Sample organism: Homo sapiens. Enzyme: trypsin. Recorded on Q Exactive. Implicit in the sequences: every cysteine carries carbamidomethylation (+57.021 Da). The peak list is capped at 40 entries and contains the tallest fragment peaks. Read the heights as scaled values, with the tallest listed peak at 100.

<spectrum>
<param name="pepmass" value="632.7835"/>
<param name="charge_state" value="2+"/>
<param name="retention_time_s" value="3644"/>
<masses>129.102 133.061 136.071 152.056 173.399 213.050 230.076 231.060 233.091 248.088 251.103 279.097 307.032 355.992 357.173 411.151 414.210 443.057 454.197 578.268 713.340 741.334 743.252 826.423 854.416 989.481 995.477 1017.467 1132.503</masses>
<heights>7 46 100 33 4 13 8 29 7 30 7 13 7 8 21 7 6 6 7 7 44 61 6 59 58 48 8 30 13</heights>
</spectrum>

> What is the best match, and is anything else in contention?
GYRSNYLYDN, high, 99%

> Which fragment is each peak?
  133.061 y1
  230.076 y2-18
  231.060 y2-17
  248.088 y2
  251.103 internal YD-28
  279.097 internal YD
  411.151 y3
  578.268 b5
  713.340 a6
  741.334 b6
  826.423 a7
  854.416 b7
  1132.503 b9

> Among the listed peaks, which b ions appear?
b5, b6, b7 and b9.

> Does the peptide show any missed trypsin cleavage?
1, on the C-terminal side of R3.

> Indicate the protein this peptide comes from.
Histatin-3 (HTN3, P15516), residues 42 to 51.

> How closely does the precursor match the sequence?
The calculated m/z comes out at 632.7833, for an error of +0.3 ppm.